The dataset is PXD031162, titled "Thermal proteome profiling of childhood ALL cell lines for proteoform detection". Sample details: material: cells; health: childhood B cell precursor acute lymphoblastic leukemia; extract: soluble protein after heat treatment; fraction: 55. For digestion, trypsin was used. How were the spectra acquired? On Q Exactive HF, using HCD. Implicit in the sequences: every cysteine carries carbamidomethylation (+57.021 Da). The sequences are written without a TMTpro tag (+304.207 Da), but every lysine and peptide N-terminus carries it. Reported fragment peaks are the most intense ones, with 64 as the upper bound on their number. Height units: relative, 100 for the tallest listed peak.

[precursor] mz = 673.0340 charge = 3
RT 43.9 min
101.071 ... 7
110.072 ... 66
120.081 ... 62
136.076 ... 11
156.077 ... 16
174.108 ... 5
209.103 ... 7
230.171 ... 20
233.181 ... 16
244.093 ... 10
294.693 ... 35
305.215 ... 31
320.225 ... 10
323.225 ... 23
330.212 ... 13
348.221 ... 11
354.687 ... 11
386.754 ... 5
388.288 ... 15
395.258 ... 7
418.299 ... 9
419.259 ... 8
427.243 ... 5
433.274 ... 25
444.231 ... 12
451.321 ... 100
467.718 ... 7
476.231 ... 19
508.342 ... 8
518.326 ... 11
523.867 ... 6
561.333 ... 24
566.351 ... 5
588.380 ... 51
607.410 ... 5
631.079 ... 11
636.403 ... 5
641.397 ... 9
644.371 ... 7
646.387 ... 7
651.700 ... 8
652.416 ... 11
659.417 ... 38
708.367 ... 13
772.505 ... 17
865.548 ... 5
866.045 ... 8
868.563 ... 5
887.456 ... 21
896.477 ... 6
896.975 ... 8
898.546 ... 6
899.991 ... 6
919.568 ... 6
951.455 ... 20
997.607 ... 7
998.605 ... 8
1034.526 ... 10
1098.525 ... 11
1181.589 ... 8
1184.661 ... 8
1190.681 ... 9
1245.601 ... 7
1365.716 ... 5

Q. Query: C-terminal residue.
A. K = lysine.

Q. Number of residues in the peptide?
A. 11 residues.

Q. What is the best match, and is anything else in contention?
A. QQM(ox)QDFFLAHK - almost certain

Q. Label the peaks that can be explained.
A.
ion	m/z
imm. Q	101.07
imm. H	110.07
imm. F	120.08
internal AH	209.10
internal QD	244.09
y2++	294.69
tag ion	305.22
y3++	330.21
y4++	386.75
b1	433.27
y1	451.32
b2	561.33
y2	588.38
b3-CH4SO	644.37
precursor-CH4SO+++	651.70
y3	659.42
b3	708.37
y4	772.51
b5-CH4SO	887.46
y5	919.57
b5	951.46
b6-CH4SO	1034.53
b6	1098.53
b7-CH4SO	1181.59
b7	1245.60
b9-CH4SO	1365.72

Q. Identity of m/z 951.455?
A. It is b5 at m/z 951.455: the first 5 residues (QQMQD), charge 1+.